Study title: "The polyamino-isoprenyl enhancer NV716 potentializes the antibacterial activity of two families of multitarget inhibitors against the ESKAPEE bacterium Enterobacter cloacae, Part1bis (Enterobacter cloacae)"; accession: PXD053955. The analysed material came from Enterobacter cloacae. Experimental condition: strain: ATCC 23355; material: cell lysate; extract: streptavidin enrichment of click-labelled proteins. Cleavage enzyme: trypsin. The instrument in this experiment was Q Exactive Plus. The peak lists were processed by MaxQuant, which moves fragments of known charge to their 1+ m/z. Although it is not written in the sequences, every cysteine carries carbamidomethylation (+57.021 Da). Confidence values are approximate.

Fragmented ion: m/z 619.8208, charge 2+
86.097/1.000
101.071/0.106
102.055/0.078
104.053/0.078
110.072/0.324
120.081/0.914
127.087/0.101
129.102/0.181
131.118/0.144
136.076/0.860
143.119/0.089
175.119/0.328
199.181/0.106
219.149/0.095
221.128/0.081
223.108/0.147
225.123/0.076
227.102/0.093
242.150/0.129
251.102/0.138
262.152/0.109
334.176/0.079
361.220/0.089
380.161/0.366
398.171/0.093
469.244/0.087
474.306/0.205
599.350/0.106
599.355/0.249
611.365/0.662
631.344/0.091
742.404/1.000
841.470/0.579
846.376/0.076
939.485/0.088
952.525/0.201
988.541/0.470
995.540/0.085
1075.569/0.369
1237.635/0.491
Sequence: YSFVMHLVSR (high, 99%)
Calculated monoisotopic mass: 1237.6278 Da; Precursor mass error: -0.6 ppm; Bonds covered: 9 of 9; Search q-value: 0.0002; Precursor neutral mass: 1237.627 Da; Residues whose order the peaks leave open: none
Assigned peaks: y1 +R 175.119, y2 +S 262.152, y3 +V 361.220, y4 +L 474.306, y5 +H 611.365, y6 +M 742.404, y7 +V 841.470, y8 +F 988.541, y9 +S 1075.569, b2 +YS 251.102, b3 +F 398.171, b3-H2O 380.161, a2 223.108, int(SFV) 334.176, immonium L/I 86.097, immonium M 104.053, immonium H 110.072, immonium F 120.081, immonium Y 136.076